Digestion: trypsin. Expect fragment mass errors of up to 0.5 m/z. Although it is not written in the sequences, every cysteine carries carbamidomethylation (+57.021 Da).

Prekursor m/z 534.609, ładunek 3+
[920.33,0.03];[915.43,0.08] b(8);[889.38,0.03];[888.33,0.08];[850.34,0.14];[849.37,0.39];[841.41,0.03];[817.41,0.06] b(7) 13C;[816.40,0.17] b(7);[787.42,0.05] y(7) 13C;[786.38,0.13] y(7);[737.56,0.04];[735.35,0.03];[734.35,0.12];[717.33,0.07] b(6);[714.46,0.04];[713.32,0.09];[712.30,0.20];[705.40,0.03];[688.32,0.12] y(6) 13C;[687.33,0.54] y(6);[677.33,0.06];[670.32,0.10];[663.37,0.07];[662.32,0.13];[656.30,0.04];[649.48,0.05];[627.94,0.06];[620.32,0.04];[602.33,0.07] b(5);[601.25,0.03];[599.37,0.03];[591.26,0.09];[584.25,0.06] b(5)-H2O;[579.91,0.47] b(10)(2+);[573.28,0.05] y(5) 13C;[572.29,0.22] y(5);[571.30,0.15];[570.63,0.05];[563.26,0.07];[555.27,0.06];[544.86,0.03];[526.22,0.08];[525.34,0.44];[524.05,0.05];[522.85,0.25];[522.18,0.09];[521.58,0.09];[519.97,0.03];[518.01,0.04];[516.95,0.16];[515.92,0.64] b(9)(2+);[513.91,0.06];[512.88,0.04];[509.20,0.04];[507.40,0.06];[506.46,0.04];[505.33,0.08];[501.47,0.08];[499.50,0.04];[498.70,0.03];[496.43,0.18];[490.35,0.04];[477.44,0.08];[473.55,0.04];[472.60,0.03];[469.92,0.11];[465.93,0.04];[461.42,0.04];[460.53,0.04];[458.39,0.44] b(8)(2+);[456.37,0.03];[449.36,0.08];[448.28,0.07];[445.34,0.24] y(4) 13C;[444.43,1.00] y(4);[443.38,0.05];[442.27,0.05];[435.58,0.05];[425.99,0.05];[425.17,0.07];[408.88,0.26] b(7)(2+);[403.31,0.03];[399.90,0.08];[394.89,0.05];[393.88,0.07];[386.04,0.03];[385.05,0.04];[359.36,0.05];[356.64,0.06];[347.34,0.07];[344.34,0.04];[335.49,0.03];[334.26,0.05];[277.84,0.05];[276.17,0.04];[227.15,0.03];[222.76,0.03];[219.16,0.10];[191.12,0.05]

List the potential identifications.
KKEDTDVVDQPTAR, probability 99%

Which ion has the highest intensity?
It is y(4) at m/z 444.43: the last 4 residues (PTAR), charge 1+.